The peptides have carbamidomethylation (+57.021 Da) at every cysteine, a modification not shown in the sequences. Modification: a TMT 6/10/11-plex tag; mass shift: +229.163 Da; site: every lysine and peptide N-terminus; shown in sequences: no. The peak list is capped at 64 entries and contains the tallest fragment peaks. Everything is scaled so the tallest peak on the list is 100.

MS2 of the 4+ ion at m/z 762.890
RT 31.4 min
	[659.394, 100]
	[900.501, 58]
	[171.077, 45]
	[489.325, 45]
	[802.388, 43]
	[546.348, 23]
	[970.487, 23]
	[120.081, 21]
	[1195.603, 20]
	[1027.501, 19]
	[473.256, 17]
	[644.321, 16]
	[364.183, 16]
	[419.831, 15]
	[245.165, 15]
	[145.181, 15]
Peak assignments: 659.39: y4 | 900.50: y7 | 171.08: int(P[+15.9949]G) | 489.33: y2 | 802.39: b7 | 546.35: y3 | 970.49: b9 | 120.08: imm F | 1195.60: b12 | 1027.50: b10 | 473.26: b3 | 644.32: b5 | 245.17: y2 2+
Best hit: GADGNTGPAGPAGPLGSAGPP[+15.9949]GFP[+15.9949]GAP[+15.9949]GP[+15.9949]K (confidence 35%)
Neutral mass: 3047.531 Da

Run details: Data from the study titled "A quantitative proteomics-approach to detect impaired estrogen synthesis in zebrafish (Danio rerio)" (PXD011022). Species of origin: Danio rerio. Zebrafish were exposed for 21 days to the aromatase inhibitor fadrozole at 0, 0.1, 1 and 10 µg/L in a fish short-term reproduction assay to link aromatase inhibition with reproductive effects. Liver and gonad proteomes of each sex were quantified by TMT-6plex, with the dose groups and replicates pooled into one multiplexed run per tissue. Enzyme: trypsin. The spectra were recorded on Q Exactive.